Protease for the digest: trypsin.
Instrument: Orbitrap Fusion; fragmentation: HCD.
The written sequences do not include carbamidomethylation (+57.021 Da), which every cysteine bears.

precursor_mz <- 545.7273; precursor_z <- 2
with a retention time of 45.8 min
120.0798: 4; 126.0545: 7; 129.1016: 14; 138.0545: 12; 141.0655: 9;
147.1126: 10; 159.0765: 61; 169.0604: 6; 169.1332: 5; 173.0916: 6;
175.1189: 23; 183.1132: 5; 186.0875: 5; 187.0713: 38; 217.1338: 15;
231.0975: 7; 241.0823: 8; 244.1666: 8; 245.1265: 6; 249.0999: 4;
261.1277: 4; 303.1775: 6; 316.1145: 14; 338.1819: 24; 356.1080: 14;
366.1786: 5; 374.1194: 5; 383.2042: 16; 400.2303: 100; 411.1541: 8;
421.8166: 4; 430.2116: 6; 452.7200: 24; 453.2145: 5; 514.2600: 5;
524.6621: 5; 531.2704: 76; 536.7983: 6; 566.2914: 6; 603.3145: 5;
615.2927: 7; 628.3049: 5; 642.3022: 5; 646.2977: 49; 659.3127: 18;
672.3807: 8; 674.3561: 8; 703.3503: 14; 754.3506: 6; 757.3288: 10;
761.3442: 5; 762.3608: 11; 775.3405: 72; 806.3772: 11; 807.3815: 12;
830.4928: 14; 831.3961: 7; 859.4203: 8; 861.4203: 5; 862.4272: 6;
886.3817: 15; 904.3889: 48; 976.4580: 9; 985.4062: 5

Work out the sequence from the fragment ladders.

The 2+ precursor ion, m/z 545.7273, has neutral mass 1089.440 Da.

y series | from C-terminus | start H2O + H+ (19.018):
y1 175.1189: +156.1011 = R
y2 303.1775: +128.0586 = Q
y3 400.2303: +97.0528 = P
y4 531.2704: +131.0401 = M
y5 646.2977: +115.0273 = D
y6 775.3405: +129.0428 = E
y7 904.3889: +129.0484 = E
From the final y ion to the whole peptide (MH+): 186.06 = perhaps A + D, or E + G (order unknown)

The b series goes from the N-terminus, and its starting value is a proton (1.007):
b 187.0713: +186.0640 = perhaps W, or A + D, or E + G (order unknown)
b 316.1145: +129.0432 = E

Together the steps give [186.0640]EEDMPQR, with each open stretch written as its mass.

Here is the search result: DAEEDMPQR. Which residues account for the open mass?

- DA: calculated 186.064, observed 186.0640
Its calculated mass is 1089.440 Da, and the precursor gives 1089.440.

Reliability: 0.99
Assignments: {"y1": 175.1189, "y2": 303.1775, "y3": 400.2303, "y4": 531.2704, "y5": 646.2977, "y6": 775.3405, "y7": 904.3889, "b2": 187.0713, "b3": 316.1145, "y3-NH3": 383.2042, "y6-H2O": 757.3288, "b2-H2O": 169.0604, "a2": 159.0765, "internal-EED-H2O": 356.1080, "internal-EED": 374.1194}